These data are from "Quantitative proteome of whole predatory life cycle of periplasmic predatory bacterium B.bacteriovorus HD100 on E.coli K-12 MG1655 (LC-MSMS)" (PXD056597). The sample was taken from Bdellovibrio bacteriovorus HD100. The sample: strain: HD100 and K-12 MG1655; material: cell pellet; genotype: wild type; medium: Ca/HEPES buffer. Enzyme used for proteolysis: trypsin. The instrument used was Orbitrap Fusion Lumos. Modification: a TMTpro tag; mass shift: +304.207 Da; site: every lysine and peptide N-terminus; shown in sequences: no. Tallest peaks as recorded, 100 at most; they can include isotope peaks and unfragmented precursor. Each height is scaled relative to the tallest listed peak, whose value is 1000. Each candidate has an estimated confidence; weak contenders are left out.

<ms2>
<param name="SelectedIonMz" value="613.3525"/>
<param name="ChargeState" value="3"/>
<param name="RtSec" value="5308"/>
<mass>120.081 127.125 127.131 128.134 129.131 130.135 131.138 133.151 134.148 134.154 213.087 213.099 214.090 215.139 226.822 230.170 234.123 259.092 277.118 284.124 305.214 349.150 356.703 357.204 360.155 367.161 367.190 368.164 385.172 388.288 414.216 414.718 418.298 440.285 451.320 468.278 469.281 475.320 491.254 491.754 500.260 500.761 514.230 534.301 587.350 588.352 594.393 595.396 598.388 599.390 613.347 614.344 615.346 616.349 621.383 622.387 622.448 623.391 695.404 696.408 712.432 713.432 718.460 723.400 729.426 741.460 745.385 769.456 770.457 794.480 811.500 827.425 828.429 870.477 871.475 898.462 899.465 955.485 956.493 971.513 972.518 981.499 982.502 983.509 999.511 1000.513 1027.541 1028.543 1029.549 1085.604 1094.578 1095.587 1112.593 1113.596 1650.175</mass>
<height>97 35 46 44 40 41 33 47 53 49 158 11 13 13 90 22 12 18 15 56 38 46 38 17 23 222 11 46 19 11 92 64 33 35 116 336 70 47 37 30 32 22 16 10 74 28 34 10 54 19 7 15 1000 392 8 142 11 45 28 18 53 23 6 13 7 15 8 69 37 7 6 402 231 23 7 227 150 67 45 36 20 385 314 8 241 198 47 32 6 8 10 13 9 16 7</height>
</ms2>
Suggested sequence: LGFFEEVNFK
Match probability: 0.90
Competing matches: none close
Formula: C76[13C]14H134N14[15N]4O22
Theoretical neutral mass: 1837.0271 Da
Bonds covered: 8 of 9
Precursor neutral mass: 1837.036 Da
Order not fixed by the main ion series: none
Annotation: imm F (120.081); tag reporter (127.125); tag reporter (127.131); tag reporter (128.134); tag reporter (129.131); tag reporter (130.135); tag reporter (131.138); tag reporter (133.151); tag reporter (134.148); tag reporter (134.154); intact tag (305.214); b1 (418.298); y1 (451.320); b2 (475.320); a3 (594.393); a3 isotope (595.396); y2 (598.388); y2 isotope (599.390); p³⁺ (613.347); b3 (622.387); b3 isotope (623.391); y3-NH3 (695.404); y3-NH3 isotope (696.408); y3 (712.432); y3 isotope (713.432); a4 (741.460); b4 (769.456); b4 isotope (770.457); y4-NH3 (794.480); y4 (811.500); b6 (1027.541); b6 isotope (1028.543); b6 2nd isotope (1029.549)